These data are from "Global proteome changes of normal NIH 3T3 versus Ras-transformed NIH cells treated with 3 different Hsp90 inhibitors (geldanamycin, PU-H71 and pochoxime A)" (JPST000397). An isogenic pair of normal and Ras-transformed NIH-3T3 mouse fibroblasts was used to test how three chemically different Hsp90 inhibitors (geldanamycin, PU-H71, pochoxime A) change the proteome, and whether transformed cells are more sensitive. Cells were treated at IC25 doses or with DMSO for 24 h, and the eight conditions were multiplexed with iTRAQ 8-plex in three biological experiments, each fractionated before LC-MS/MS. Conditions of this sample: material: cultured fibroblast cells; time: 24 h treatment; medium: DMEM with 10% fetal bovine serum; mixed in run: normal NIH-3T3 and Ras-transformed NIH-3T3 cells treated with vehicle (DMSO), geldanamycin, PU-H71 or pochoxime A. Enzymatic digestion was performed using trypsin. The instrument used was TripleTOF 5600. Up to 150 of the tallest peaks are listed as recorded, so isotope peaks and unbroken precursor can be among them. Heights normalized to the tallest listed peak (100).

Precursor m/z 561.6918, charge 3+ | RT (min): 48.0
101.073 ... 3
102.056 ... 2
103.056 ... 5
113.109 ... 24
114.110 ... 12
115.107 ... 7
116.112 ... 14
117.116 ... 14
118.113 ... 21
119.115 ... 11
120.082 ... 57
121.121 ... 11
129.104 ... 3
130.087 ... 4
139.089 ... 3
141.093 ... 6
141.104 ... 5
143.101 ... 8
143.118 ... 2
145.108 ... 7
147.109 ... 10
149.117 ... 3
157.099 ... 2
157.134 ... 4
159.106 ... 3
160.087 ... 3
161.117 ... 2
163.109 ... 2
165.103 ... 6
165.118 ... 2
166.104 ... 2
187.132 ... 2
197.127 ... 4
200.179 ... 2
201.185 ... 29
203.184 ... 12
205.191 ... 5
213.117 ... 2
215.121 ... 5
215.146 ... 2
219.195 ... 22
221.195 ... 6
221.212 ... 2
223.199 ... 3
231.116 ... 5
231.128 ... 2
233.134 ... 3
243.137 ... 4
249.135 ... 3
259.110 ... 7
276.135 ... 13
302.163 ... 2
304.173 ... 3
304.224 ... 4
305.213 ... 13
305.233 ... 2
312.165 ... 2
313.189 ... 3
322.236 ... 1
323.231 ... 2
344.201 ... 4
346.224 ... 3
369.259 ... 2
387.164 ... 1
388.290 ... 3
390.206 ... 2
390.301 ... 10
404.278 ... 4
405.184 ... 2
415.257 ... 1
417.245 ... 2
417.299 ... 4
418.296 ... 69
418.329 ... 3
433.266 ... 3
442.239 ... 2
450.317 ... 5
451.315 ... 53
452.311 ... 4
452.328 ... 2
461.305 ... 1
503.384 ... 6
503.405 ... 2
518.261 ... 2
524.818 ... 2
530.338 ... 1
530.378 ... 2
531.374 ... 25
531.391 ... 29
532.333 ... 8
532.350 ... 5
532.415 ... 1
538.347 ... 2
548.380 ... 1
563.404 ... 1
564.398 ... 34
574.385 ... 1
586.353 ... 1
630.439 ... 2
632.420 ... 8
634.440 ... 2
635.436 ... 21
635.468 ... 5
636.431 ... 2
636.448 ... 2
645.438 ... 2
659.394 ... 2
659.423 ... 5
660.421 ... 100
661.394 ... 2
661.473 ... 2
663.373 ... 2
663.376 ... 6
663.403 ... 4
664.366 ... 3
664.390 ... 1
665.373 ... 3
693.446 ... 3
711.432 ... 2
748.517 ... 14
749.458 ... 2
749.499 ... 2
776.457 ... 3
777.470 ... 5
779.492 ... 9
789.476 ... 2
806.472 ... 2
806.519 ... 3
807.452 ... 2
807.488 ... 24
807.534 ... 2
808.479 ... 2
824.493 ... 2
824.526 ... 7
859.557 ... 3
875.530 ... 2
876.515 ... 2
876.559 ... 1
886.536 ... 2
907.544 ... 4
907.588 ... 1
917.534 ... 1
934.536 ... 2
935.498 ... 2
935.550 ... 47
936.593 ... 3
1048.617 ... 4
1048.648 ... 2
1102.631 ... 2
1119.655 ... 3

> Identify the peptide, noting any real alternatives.
[+304.2054]-LLEFQLALK[+304.2054], 99%

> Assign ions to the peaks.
[(102.056, "immonium E"), (113.109, "tag reporter"), (114.110, "tag reporter"), (115.107, "tag reporter"), (116.112, "tag reporter"), (117.116, "tag reporter"), (118.113, "tag reporter"), (119.115, "tag reporter"), (121.121, "tag reporter"), (276.135, "FQ internal"), (305.213, "whole tag"), (390.301, "a1"), (418.296, "b1"), (451.315, "y1"), (503.384, "a2"), (518.261, "LEFQ internal"), (531.374, "b2"), (564.398, "y2"), (632.420, "a3"), (635.436, "y3"), (660.421, "b3"), (748.517, "y4"), (779.492, "a4"), (789.476, "b4-H2O"), (807.488, "b4"), (859.557, "y5-NH3"), (917.534, "b5-H2O"), (935.550, "b5"), (1048.648, "b6"), (1102.631, "b7-NH3"), (1119.655, "b7")]